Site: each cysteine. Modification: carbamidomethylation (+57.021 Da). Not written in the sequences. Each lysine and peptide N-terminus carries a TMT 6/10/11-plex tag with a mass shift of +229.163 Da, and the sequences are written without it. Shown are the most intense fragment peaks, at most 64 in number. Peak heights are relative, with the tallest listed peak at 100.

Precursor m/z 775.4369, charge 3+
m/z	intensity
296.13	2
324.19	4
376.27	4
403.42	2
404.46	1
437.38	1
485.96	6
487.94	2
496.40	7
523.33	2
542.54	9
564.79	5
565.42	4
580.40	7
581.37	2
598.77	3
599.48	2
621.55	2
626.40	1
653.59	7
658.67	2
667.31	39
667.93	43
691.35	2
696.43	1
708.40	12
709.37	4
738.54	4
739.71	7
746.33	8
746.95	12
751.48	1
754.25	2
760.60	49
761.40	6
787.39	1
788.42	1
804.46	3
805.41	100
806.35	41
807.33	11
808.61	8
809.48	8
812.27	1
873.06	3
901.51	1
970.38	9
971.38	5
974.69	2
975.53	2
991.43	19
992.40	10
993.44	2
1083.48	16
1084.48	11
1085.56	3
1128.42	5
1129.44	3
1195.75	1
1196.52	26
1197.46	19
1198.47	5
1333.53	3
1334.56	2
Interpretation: SYLDVYLIHWPQGFK
Match probability: 99%
Modifications: only the fixed ones
Chemical formula: C108[13C]8H168N22[15N]2O26
Calculated monoisotopic mass: 2323.2771 Da
Precursor mass error: +5.1 ppm
Precursor neutral mass: 2323.289 Da
Residues whose order the peaks leave open: S1-Y6, G13-F14
Fragment matches:
805.41	y5
760.60	b10²⁺
806.35	y5 iso1
667.31	b9²⁺
1196.52	b8
991.43	y6
1197.46	b8 iso1
1083.48	b7
708.40	y4
1084.48	b7 iso1
992.40	y6 iso1
970.38	b6
542.54	b7²⁺
496.40	y6²⁺
580.40	y3
971.38	b6 iso1
564.79	y7²⁺
1128.42	y7
709.37	y4 iso1
376.27	y1
1129.44	y7 iso1
1333.53	b9
598.77	b8²⁺
873.06	b12²⁺
621.55	y8²⁺
1334.56	b9 iso1
581.37	y3 iso1

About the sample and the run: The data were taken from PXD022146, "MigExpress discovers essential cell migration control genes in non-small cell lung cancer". Origin (species): Homo sapiens. Sample conditions: material: cultured cells (cell lysate); medium: RPMI with 10% FBS. The proteins were cleaved with trypsin. Mass spectrometer: Orbitrap Fusion Lumos. Fragmentation method: CID. The fragment scans are low resolution (about ±0.5 m/z).